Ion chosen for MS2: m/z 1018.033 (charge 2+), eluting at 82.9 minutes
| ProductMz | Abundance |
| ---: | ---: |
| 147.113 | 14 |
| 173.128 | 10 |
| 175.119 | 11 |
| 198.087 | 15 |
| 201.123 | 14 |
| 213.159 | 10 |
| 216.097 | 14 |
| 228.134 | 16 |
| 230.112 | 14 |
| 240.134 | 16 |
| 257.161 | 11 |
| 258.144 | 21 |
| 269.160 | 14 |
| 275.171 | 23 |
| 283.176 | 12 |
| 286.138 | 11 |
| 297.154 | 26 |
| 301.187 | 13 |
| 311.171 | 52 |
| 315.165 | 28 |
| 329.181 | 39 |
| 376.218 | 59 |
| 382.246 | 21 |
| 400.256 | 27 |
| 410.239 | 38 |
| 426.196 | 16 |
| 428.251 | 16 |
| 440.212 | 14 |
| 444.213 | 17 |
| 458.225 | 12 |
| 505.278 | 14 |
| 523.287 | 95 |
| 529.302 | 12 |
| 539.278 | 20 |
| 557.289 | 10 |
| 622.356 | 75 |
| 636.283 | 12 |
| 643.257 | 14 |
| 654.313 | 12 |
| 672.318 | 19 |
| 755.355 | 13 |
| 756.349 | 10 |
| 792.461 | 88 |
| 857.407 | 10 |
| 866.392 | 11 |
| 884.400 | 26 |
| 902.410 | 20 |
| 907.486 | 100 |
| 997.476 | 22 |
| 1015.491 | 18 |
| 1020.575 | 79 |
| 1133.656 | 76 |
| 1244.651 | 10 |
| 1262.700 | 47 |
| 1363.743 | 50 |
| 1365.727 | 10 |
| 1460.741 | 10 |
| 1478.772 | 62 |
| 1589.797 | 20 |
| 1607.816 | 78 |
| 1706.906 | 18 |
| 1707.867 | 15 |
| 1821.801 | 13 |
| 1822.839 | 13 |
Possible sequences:
* LGGTVEDTELIDGIVFTQK | almost certain, 99%
Elemental formula: C90H147N21O32
Theoretical neutral mass: 2034.0521 Da
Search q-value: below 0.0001
From protein: T-complex protein 1 subunit delta (100118805, A0A7M7G3I7)
Protein's organism: Nasonia vitripennis
Marked peaks: 147.113 = y1 | 275.171 = y2 | 376.218 = y3 | 523.287 = y4 | 622.356 = y5 | 792.461 = y7 | 907.486 = y8 | 1020.575 = y9 | 1133.656 = y10 | 1262.700 = y11 | 1363.743 = y12 | 1478.772 = y13 | 1607.816 = y14 | 228.134 = b3 | 329.181 = b4 | 428.251 = b5 | 557.289 = b6 | 672.318 = b7 | 902.410 = b9 | 1015.491 = b10 | 257.161 = y2-18 | 258.144 = y2-17 | 505.278 = y4-18 | 1589.797 = y14-18 | 311.171 = b4-18 | 410.239 = b5-18 | 539.278 = b6-18 | 654.313 = b7-18 | 755.355 = b8-18 | 884.400 = b9-18 | 997.476 = b10-18 | 301.187 = a4 | 400.256 = a5 | 173.128 = int. TV-28 | 198.087 = int. GGT-18 | 201.123 = int. TV | 213.159 = int. IV | 216.097 = int. GGT | 230.112 = int. TQ | 286.138 = int. IDG | 315.165 = int. GGTV

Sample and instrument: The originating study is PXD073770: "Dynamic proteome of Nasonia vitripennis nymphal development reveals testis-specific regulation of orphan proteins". Derived from Nasonia vitripennis. enzyme=trypsin. Note that the instrument was Q Exactive HF.